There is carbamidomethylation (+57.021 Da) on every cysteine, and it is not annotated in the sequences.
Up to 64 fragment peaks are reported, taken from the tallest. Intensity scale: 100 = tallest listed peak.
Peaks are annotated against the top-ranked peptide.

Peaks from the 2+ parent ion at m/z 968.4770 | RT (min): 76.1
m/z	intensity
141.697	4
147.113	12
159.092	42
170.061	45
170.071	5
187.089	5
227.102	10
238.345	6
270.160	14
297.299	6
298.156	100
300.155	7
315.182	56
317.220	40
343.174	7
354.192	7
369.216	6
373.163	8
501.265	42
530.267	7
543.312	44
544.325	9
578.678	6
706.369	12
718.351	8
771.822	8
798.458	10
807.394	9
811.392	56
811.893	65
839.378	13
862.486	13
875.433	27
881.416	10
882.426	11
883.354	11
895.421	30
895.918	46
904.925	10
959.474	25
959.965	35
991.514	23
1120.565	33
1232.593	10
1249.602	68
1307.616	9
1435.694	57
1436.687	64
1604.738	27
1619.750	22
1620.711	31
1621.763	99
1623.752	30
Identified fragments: 147.11 (y1 +K), 317.22 (y3 +GI), 543.31 (y5 +PE), 706.37 (y6 +Y), 862.49 (y7 +R), 991.51 (y8 +E), 1120.57 (y9 +E), 1249.60 (y10 +E), 1435.69 (y11 +W), 718.35 (y11++), 1621.76 (y12 +W), 811.39 (y12++), 875.43 (y13++ +K), 315.18 (b2 +WK), 501.27 (b3 +W), 1619.75 (b11), 895.42 (b13++ +GI), 1232.59 (y10-NH3), 1604.74 (y12-NH3), 298.16 (b2-NH3), 959.47 (precursor-H2O++), 959.97 (precursor-NH3++), 227.10 (int. PE), 300.16 (int. EGI), 373.16 (int. WW), 159.09 (Imm-W), 811.89 (y12++ isotope), 895.92 (b13++ isotope), 1436.69 (y11 isotope)
Proposed sequence: WKWWEEERYPEGIK [99%]
Molecular formula: C93H126N22O24
Calculated mass: 1934.9315 Da
Protein's organism: Homo sapiens
Measured neutral mass: 1934.939 Da

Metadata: The sample under study is from Homo sapiens. The sample: treatment: SP1 motif DNA; method: label-free; reduction/alkylation: TCEP and MMTS. The proteins underwent trypsin digestion. Fragmentation type: HCD.